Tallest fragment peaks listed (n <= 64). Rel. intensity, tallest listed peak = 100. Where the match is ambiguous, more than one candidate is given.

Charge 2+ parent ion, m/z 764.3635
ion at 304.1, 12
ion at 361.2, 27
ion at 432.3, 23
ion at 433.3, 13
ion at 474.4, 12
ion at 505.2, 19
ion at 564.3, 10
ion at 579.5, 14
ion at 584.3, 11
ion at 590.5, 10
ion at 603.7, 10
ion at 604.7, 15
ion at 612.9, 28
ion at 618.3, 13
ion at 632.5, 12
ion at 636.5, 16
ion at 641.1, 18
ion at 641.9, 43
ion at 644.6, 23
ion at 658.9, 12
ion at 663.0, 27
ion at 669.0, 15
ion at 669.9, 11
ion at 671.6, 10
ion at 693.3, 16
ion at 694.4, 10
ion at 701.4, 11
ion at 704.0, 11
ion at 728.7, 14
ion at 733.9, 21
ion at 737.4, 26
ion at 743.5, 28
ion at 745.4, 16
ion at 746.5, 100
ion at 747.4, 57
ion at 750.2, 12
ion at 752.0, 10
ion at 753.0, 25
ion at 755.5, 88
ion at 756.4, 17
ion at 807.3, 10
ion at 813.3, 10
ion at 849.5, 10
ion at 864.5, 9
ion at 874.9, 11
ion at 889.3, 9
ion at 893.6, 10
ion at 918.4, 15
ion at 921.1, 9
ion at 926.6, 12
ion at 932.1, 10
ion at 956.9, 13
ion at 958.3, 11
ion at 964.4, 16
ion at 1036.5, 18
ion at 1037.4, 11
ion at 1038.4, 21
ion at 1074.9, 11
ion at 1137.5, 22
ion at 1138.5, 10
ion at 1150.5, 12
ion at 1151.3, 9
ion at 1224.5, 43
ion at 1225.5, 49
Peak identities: 361.2 = y3 +SVR | 432.3 = y4 +A | 636.5 = y6 +GF | 693.3 = y7 +G | 807.3 = y8 +N | 1036.5 = y10 +DN | 1137.5 = y11 +T | 1224.5 = y12 +S | 612.9 = y12++ | 304.1 = b3 +GFV | 618.3 = y6-H2O | 474.4 = b5-H2O | 1150.5 = b12-NH3 | 755.5 = prec-H2O++ | 694.4 = y7 13C | 1037.4 = y10 13C | 1138.5 = y11 13C | 1151.3 = b12-NH3 13C
Candidates:
1. GFVSTDNNGGFASVR (99%)
Molecular formula: C65H98N20O23
Calculated monoisotopic mass: 1526.7114 Da
Precursor mass error: +0.7 ppm
Explained intensity: 31%
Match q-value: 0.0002
Protein: Uncharacterized protein (KP509_38G046400, A0A8T2Q3I6)
Observed mass: 1526.712 Da
Residues the ladder does not order: G1-V3, D6-N7, G10-F11, S13-R15

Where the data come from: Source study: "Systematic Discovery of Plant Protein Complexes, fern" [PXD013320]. The sample is from Ceratopteris richardii. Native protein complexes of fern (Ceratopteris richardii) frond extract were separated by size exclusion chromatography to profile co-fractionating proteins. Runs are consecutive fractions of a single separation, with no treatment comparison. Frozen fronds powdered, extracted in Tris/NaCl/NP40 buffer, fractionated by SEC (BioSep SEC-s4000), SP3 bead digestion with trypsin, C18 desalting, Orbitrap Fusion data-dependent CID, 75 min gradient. Conditions of this sample: run type: fraction series; material: frond extract; extract: native extract, size exclusion chromatography. Proteins were cut into peptides with trypsin. Spectra were acquired on Orbitrap Fusion. The fragment scans are low resolution (about ±0.5 m/z).